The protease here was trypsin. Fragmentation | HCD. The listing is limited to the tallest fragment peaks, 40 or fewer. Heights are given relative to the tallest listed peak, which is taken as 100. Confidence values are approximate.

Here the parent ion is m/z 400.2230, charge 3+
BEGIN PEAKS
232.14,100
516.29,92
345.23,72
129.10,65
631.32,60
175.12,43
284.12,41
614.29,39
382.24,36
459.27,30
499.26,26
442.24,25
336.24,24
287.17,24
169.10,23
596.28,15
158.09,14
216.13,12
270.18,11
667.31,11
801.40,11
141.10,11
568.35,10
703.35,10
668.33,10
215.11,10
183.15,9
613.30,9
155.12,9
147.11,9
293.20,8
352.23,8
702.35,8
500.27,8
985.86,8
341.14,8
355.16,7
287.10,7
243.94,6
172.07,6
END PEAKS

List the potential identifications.
KSIAPAN[Deamidated]GNLGR (confidence 0.99)

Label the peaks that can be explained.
{"175.12": "y(1)", "232.14": "y(2)", "345.23": "y(3)", "459.27": "y(4)", "516.29": "y(5)", "631.32": "y(6)", "702.35": "y(7)", "216.13": "b(2)", "568.35": "b(6)", "158.09": "y(1)-NH3", "215.11": "y(2)-NH3", "442.24": "y(4)-NH3", "499.26": "y(5)-NH3", "614.29": "y(6)-NH3", "382.24": "b(4)-H2O", "141.10": "AP-CO internal", "169.10": "AP internal", "172.07": "GN internal", "284.12": "PAN[Deamidated] internal", "287.10": "N[Deamidated]GN internal", "341.14": "PAN[Deamidated]G internal", "355.16": "APAN[Deamidated] internal"}